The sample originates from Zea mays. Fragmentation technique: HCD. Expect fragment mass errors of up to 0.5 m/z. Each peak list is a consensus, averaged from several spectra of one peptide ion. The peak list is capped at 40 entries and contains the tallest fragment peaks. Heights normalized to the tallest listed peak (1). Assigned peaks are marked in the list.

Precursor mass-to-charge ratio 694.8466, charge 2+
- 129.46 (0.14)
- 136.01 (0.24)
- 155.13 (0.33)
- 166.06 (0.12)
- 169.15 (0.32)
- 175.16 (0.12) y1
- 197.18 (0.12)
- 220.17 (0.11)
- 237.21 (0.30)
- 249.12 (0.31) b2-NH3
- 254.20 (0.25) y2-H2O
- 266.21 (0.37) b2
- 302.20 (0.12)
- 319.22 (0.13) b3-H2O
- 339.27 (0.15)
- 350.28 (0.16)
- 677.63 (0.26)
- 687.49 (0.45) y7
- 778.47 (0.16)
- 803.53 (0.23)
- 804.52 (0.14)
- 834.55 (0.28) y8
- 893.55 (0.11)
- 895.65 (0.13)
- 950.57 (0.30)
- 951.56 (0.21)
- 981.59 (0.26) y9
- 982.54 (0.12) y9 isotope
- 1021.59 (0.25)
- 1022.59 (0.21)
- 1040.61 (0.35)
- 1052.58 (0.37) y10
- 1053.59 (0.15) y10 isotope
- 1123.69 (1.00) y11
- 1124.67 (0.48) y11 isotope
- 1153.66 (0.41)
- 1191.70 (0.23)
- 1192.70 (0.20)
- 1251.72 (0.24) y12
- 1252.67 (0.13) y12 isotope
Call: HQAAFFPFGGGPR
Estimated confidence: 0.99
Also possible: none close
Modifications: none
Molecular formula: C66H89N19O15
Calculated monoisotopic mass: 1387.6786 Da